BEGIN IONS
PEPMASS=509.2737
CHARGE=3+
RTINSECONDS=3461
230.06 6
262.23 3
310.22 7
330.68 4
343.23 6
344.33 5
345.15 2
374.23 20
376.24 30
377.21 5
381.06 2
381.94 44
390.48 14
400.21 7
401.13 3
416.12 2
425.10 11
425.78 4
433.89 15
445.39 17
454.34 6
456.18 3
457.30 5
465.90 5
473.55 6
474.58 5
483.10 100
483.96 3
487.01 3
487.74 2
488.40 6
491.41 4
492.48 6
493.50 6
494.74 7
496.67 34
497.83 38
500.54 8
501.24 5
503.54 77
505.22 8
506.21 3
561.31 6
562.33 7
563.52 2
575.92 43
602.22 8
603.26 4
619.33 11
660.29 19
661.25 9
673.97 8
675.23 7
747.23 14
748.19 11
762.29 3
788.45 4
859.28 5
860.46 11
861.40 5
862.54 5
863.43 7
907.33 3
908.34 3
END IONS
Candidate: (tmt)-GLPYSC(cam)NEK(tmt)
Est. probability: 99%
Other contenders: n/a
Modifications: a TMT 6/10/11-plex tag on the N-terminus, carbamidomethylation on C6 and a TMT 6/10/11-plex tag on K9
Elemental formula: C61[13C]8H110N14[15N]2O20S
Theoretical neutral mass: 1524.8012 Da
Backbone bonds with an ion: 6 of 8
Protein match: G-rich sequence factor 1 (Grsf1, Q8C5Q4)
Location: 255-263
Organism: Mus musculus
Precursor neutral mass: 1524.799 Da
Order not fixed by the main ion series: G1-L2, P3-Y4
Fragment matches: precursor-H2O+++ at 503.54; b8++ at 575.92; y1 at 376.24; b5++ at 374.23; b4 at 660.29; b6-H2O++ at 445.39; y5++ at 433.89; y4++ at 390.48; b5 at 747.23; y3 at 619.33; y5-NH3++ or y5-H2O++ at 425.10; b4 isotope at 661.25; y3-NH3 at 602.22; y2 at 505.22; b2 at 400.21; y1 isotope at 377.21; b4++ at 330.68; y3-NH3 isotope at 603.26; b6 at 907.33

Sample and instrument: This sample is of Mus musculus origin. For digestion, trypsin was used. Ion dissociation was performed by CID. The fragment scans are low resolution (about ±0.5 m/z).